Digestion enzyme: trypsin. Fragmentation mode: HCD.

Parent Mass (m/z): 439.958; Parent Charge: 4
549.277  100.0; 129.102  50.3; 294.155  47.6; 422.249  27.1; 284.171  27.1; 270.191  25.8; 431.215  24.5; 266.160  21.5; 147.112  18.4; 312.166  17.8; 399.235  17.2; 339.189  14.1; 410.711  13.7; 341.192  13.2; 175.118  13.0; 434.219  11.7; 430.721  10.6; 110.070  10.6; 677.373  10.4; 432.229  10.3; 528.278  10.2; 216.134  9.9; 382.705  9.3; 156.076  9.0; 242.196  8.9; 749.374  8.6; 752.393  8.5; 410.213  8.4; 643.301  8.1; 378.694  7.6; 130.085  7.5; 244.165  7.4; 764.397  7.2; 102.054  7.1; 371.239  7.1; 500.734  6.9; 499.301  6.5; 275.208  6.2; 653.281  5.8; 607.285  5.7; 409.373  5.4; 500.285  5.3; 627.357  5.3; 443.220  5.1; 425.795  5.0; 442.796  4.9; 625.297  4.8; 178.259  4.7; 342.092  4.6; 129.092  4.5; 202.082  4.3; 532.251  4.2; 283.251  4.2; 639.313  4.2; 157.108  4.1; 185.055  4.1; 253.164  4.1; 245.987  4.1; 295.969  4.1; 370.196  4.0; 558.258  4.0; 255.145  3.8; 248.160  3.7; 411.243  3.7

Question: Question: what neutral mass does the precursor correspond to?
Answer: Mass (neutral) 1755.803 Da, computed as (m/z − 1.00728) × 4.

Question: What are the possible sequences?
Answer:
  RLEEDNDEEQSHKK (confidence 99%)

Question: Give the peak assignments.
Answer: Imm-E at 102.054; Imm-H at 110.070; y1-H2O at 129.102; y1-NH3 at 130.085; y1 at 147.112; a2 at 242.196; b2-NH3 at 253.164; b2 at 270.191; y2 at 275.208; y6-NH3 2+ at 370.196; a3 at 371.239; b3 at 399.235; y7-H2O 2+ at 434.219; y7 2+ at 443.220; y4 at 499.301; a4 at 500.285; y8 2+ at 500.734; b4 at 528.278; b5-H2O at 625.297; y5 at 627.357; b5 at 643.301